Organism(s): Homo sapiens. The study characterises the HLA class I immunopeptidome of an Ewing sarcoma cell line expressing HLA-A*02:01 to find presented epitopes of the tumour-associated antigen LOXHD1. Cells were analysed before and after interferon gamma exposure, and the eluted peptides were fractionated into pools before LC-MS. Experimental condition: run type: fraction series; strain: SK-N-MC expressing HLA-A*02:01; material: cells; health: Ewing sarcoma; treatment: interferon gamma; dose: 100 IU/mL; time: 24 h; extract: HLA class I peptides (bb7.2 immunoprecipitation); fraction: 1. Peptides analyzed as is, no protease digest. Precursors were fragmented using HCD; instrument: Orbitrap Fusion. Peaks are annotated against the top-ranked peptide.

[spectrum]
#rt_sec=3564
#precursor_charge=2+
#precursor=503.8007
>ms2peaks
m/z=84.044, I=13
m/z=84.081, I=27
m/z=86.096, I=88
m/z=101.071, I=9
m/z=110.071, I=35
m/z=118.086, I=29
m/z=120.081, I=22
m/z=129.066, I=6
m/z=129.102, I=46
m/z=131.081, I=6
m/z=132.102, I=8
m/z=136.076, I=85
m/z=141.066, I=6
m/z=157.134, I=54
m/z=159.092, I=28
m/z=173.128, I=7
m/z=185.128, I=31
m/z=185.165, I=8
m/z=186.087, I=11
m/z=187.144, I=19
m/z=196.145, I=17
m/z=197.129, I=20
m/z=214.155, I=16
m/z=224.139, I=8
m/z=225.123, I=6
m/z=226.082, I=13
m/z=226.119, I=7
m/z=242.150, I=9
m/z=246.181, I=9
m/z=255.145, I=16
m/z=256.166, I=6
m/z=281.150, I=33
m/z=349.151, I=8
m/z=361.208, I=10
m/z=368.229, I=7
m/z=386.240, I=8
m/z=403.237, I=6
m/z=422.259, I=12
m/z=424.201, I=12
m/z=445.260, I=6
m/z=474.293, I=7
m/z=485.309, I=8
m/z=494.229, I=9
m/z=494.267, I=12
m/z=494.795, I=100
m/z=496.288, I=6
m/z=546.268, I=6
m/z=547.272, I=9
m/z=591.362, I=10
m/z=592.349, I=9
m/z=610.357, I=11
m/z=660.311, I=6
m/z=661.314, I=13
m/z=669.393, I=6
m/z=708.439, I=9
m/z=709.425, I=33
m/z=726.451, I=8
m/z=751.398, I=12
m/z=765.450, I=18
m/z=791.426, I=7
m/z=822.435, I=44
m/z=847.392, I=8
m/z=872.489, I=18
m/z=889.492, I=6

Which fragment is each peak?
118.086 [y1+ +V], 281.150 [y2+ +Y], 765.450 [y7+], 242.150 [b2+ +QL], 726.451 [b7+], 445.260 [b8++ +Y], 224.139 [b2-H2O+], 225.123 [b2-NH3+], 496.288 [b5-H2O+], 610.357 [b6-NH3+], 709.425 [b7-NH3+], 872.489 [b8-NH3+], 101.071 [a1+], 214.155 [a2+], 494.795 [p-H2O++], 386.240 [int. LGSK], 84.044 [Q-NH3 immonium], 84.081 [K-NH3 immonium], 86.096 [L/I immonium], 136.076 [Y immonium]

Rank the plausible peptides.
1. QLGSKLVYV (0.98)

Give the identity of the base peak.
It is p-H2O++ at m/z 494.795: the whole peptide after loss of water.